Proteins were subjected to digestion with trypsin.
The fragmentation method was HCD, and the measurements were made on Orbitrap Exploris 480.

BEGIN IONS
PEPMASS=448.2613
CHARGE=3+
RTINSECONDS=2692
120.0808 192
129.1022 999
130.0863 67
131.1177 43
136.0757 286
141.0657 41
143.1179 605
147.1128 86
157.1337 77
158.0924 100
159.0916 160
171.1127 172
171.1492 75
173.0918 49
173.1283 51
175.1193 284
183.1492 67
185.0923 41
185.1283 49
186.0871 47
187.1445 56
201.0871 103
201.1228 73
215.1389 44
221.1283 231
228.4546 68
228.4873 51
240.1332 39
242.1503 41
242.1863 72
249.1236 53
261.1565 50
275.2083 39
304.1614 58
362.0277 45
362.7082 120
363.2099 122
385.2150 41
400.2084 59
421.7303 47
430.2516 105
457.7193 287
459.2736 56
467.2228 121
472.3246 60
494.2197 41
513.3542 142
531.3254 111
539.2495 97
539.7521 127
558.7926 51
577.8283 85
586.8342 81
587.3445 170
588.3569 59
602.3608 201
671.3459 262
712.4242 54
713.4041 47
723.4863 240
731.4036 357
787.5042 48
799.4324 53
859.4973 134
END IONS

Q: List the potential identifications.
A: {"AVEALKEAGSIVR": "secure, 99%"}

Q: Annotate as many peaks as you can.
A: y1 = 175.1193 | y5 = 531.3254 | y6 = 602.3608 | y7 = 731.4036 | y8 = 859.4973 | y8^2 = 430.2516 | y11^2 = 586.8342 | b2 = 171.1127 | y1-NH3 = 158.0924 | y11-H2O^2 = 577.8283 | a2 = 143.1179

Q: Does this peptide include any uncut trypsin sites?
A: 1, on the C-terminal side of K6.

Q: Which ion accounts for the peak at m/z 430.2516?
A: The peak at m/z 430.2516 comes from y8^2, that is, the last 8 residues (KEAGSIVR), charge 2+.

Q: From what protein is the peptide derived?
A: Disks large homolog 2 (DLG2, Q15700), residues 166 to 178 (other genes whose proteins hold it: 2).

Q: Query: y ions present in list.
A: y1, y5, y6, y7, y8 and y11.